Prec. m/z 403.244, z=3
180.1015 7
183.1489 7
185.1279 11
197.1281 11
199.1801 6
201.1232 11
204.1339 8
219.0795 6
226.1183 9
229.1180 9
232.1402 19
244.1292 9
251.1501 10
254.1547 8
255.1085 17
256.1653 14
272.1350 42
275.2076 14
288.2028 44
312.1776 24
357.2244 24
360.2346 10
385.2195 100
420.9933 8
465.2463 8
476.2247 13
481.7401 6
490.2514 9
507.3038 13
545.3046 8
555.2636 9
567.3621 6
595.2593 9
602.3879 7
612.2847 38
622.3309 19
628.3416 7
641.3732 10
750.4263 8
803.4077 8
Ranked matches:
1. IQNIHLVDKK - possible, 60%
Annotated peaks: 275.2076 = y2+, 602.3879 = y5+

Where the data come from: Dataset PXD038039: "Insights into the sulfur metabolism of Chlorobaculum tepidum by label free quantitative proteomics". The sample was taken from Chlorobaculum tepidum TLS. Experimental condition: material: whole cell lysate; time: 40 hours post incubation. The enzyme used for digestion was trypsin. Which fragmentation method? HCD.